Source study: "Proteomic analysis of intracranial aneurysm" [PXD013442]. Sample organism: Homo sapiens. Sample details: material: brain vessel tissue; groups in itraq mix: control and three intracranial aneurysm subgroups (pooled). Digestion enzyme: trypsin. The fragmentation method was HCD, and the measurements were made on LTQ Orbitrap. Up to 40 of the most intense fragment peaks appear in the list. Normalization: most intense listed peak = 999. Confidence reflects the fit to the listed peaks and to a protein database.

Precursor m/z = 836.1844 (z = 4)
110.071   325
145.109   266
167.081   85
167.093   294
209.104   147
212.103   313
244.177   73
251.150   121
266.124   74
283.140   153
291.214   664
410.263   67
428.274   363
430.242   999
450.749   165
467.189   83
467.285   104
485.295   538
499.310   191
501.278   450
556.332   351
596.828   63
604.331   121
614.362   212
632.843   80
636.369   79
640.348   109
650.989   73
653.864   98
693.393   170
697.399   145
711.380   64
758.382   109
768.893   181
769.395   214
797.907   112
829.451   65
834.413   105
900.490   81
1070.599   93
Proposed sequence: [+144.1021]-VADALTNAVAHVDDMPNALSALSDLH[+57.0215]AHK[+144.1021]
Posterior probability: 35%
Other possibilities: [+144.1021]-VADALTNAVAHVDDMPNALSALSDLHAH[+57.0215]K[+144.1021] (35%); anything else (30%)
The peaks do not settle the modification site.
Peak labels under the best match: 110.071 -> Imm-H, 145.109 -> tag ion, 209.104 -> int(AH), 212.103 -> int(PN), 244.177 -> b1, 266.124 -> int(H[+57.0215]A), 283.140 -> int(PNA), 291.214 -> y1, 410.263 -> y2-H2O, 428.274 -> y2, 430.242 -> b3, 467.189 -> int(HVDD), 499.310 -> y3, 501.278 -> b4, 596.828 -> y9^2, 604.331 -> b11^2, 614.362 -> b5, 640.348 -> y10^2, 653.864 -> b12^2, 693.393 -> y4, 697.399 -> b6-H2O, 711.380 -> b13^2, 768.893 -> b14^2, 769.395 -> b14^2+i, 829.451 -> b7, 834.413 -> b15^2, 900.490 -> b8, 1070.599 -> b10